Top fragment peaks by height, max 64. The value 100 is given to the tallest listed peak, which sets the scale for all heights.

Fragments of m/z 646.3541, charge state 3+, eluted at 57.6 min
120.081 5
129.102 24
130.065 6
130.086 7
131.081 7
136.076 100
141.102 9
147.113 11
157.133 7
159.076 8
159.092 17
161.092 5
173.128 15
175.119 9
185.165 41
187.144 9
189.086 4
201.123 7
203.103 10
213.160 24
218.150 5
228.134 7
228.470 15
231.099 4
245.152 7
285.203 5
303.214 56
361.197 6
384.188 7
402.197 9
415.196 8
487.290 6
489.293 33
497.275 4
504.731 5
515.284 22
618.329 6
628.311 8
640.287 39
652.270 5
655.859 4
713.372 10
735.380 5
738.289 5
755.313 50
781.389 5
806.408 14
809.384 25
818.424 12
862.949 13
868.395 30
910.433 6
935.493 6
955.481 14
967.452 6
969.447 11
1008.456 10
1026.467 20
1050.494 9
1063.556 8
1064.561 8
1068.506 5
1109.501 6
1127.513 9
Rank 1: LVLWDINKHGLEETAAK (99%)
Mods: none
Calculated monoisotopic mass: 1936.0418 Da
Precursor error: -0.7 ppm
Explained intensity: 24%
Cleavages seen: 8 of 16
Source protein: Estradiol 17-beta-dehydrogenase 11 (HSD17B11, Q8NBQ5)
Species: Homo sapiens
Order not fixed by the main ion series: L1-V2, I6-K8, G10-A15
Fragment matches:
y1-H2O	129.102
y1-NH3	130.086
y1	147.113
imm. W	159.092
a2	185.165
y2-NH3	201.123
b2	213.160
y2	218.150
internal LWD	415.196
y12^2	655.859
y13^2	713.372
y14^2	806.408
y8	818.424
y15^2	862.949
y9	955.481

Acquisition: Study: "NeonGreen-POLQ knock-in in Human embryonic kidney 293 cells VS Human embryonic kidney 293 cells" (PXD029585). Source species: Homo sapiens. Conditions of this sample: strain: HEK-293T; material: nuclear extract; extract: mNeonGreen-Trap immunoprecipitation. Proteolysis was carried out with trypsin. For these measurements the instrument was Orbitrap Exploris 480 and fragmentation was done by HCD.